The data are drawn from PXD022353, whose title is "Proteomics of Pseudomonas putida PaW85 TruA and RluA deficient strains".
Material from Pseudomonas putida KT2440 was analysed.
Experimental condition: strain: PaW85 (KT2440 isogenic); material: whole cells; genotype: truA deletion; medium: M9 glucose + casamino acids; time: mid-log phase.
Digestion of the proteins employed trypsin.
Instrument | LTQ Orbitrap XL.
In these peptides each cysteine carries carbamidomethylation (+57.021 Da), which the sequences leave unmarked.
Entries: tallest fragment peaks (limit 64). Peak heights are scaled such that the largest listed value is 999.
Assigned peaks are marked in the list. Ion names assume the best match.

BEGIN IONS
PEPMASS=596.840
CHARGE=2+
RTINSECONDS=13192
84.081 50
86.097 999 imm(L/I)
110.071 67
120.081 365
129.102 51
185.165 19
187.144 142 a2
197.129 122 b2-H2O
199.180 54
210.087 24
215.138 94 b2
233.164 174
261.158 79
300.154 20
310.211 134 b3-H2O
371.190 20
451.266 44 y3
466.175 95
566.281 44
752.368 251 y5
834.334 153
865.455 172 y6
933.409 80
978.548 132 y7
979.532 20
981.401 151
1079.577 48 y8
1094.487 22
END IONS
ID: ITLLWDYIR
Reliability: high
Share of listed intensity explained: 59% | Cleavages seen: 5 of 8 | Taxon: Pseudomonas putida | Observed mass: 1191.665 Da | Residues the ladder does not order: W5-D6, Y7-R9